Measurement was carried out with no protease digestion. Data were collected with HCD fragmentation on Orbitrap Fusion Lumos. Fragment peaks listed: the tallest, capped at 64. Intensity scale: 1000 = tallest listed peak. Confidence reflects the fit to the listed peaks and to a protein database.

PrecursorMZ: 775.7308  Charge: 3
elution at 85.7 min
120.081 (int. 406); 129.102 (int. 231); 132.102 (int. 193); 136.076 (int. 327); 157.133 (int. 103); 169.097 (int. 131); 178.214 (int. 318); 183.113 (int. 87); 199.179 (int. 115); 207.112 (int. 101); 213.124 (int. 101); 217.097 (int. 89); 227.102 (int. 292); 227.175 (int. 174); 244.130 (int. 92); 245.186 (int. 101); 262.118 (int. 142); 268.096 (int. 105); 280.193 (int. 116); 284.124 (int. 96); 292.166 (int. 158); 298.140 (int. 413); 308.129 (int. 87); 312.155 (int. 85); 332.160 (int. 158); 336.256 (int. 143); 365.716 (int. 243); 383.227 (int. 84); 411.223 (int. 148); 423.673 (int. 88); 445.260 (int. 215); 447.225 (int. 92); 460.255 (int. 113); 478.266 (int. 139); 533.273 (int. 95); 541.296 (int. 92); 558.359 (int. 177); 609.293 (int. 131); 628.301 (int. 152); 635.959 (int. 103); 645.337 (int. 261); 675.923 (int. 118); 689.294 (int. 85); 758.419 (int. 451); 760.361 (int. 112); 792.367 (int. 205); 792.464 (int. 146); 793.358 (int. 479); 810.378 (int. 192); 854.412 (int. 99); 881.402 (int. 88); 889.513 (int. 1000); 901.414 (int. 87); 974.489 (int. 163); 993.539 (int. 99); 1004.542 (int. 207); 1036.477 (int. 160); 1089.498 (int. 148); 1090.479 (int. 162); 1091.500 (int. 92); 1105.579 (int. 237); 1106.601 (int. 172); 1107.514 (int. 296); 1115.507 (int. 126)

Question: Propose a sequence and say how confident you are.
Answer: FNTGLGGYPEAITDPAYKGQIL (confidence 0.99)

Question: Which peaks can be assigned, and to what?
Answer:
ion	m/z
imm. F	120.081
y1	132.102
imm. Y	136.076
internal PA	169.097
internal PE	227.102
y2-H2O	227.175
y2	245.186
b2	262.118
internal DPA	284.124
internal YK	292.166
internal PEA	298.140
internal PAY	332.160
internal PEAI	411.223
y8++	445.260
internal PAYK	460.255
b5	533.273
y5	558.359
internal PAYKGQ	645.337
b8-H2O	792.367
y7	792.464
b8-NH3	793.358
b8	810.378
y8	889.513
y9	1004.542
b10	1036.477
b11-H2O	1089.498
b11-NH3	1090.479
y10	1105.579
b11	1107.514

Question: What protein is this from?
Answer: Carbamoyl-phosphate synthase [ammonia], mitochondrial (CPS1, P31327), residues 73 to 94.